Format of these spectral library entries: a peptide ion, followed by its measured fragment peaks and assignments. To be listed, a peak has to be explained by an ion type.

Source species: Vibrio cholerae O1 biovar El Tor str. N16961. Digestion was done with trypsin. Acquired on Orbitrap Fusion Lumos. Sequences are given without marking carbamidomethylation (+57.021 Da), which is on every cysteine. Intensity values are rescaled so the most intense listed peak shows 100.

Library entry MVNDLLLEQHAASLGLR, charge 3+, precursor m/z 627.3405
104.053 : 21 = M immonium
110.071 : 18 = H immonium
175.119 : 33 = y1
199.180 : 20 = int(LL-CO)
201.123 : 20 = int(SL)
203.121 : 100 = a2
227.176 : 20 = int(LL)
230.078 : 18 = int(ND)
231.118 : 18 = b2
240.098 : 20 = int(EQ-H2O)
258.108 : 16 = int(EQ)
272.159 : 23 = int(ASL)
343.161 : 27 = int(NDL)
456.249 : 16 = int(NDLL)
597.831 : 25 = y11^2+
616.385 : 22 = y6
654.376 : 22 = y12^2+
687.419 : 38 = y7
824.477 : 44 = y8
825.457 : 40 = y15^2+
952.546 : 27 = y9
1081.574 : 37 = y10
1194.661 : 31 = y11
Certainty: confident

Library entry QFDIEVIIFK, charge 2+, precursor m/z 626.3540
120.081 : 84 = F immonium
129.103 : 66 = y1-H2O
130.086 : 38 = y1-NH3
147.113 : 100 = y1
248.140 : 37 = a2
259.108 : 29 = b2-NH3
294.182 : 80 = y2
407.266 : 48 = y3
617.349 : 69 = prec-H2O^2+
617.842 : 31 = prec-NH3^2+
619.419 : 32 = y5
714.346 : 38 = b6-H2O
748.464 : 72 = y6
827.431 : 41 = b7-H2O
Certainty: confident